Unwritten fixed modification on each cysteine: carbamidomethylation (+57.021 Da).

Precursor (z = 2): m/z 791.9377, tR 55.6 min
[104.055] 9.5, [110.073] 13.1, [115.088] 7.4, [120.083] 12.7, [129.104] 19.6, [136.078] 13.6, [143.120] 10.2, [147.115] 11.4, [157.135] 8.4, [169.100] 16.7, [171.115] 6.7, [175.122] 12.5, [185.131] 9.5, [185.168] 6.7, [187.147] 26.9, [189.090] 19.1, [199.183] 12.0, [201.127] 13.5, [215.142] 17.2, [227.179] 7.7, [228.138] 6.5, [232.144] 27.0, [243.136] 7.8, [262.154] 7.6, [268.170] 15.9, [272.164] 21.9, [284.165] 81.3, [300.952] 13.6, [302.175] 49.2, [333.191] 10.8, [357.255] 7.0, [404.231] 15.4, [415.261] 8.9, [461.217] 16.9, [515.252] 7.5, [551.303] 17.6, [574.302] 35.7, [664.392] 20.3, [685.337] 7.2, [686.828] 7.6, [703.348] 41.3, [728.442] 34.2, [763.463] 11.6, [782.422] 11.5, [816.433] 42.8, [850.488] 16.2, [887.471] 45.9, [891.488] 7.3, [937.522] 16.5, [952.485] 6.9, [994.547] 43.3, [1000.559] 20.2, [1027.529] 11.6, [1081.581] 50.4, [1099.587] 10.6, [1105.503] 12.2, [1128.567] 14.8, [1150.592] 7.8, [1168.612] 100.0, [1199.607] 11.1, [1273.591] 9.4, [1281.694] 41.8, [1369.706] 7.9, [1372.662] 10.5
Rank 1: TSILSSGSSVLFAASR, probability 0.99
Calculated mass: 1581.8362 Da; Share of listed intensity explained: 47%; Observed mass: 1581.861 Da
Labelled peaks: y1 (175.122); y2 (262.154); y3 (333.191); y4 (404.231); y5 (551.303); y6 (664.392); y7 (763.463); y8 (850.488); y9 (937.522); y10 (994.547); y11 (1081.581); y12 (1168.612); y13 (1281.694); b2 (189.090); b3 (302.175); b4 (415.261); y12-H2O (1150.592); b3-H2O (284.165); int. IL-CO (199.183); int. SI (201.127); int. IL (227.179); imm(F) (120.083)

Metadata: Sample conditions: material: bacterial cells; medium: meat simulation medium; time: exponential growth phase. The enzyme used for digestion was trypsin. Acquisition: HCD on Q Exactive HF-X.